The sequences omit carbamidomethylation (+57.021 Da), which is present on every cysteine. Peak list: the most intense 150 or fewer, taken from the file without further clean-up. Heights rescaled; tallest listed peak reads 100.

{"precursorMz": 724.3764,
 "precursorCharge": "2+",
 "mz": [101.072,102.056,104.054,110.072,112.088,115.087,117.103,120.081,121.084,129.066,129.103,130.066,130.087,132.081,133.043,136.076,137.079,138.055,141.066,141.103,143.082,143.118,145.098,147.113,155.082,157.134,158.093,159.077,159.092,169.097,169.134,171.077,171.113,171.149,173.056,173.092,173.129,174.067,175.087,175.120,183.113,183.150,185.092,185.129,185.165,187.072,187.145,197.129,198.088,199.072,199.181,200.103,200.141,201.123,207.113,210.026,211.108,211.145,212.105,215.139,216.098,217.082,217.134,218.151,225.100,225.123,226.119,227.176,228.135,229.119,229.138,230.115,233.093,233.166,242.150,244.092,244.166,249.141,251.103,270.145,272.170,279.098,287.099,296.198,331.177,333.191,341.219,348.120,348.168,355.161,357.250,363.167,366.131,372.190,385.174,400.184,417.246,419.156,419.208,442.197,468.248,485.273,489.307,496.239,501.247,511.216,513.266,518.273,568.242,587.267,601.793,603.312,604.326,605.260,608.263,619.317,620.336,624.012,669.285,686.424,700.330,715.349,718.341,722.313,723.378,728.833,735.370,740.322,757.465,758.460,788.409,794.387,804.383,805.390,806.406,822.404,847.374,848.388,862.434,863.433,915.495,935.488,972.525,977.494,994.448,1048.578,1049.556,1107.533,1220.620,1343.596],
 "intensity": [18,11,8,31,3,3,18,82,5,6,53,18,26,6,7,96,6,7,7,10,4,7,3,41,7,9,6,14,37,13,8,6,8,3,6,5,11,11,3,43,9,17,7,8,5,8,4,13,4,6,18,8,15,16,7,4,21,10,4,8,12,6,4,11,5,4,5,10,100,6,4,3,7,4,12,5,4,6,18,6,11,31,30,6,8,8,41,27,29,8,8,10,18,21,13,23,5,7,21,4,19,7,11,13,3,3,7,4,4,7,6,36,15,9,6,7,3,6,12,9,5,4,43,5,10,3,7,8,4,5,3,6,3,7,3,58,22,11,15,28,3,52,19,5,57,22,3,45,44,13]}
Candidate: GDNLLISMDTGIAK - secure
PTMs: none
Calculated mass: 1446.7388 Da
Precursor error: -0.4 ppm
Matched intensity: 26%
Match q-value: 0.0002
Protein: Protein kinase, putative (Tb10.61.1880, Q388C6)
Species: Trypanosoma brucei
Measured neutral mass: 1446.738 Da
Annotated peaks:
- 104.054: M immonium
- 129.103: y1-H2O
- 130.087: y1-NH3
- 147.113: y1
- 173.056: b2
- 200.141: y2-H2O
- 201.123: y2-NH3
- 218.151: y2
- 242.150: int GIA
- 287.099: b3
- 341.219: int NLL
- 372.190: a4
- 400.184: b4
- 468.248: y9²⁺
- 485.273: a5
- 489.307: y5
- 496.239: b5-NH3
- 513.266: b5
- 604.326: y6
- 718.341: y7-NH3
- 735.370: y7
- 822.404: y8
- 935.488: y9
- 1048.578: y10

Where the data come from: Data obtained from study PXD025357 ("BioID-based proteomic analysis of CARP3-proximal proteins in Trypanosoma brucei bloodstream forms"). Species: Trypanosoma brucei. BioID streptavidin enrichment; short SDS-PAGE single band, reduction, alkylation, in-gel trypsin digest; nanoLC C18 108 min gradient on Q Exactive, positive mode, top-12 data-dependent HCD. Conditions of this sample: material: cells; time: bloodstream form. The protease used was trypsin. Mass spectrometer used: Q Exactive. Note that fragments of known charge are reported as if singly charged.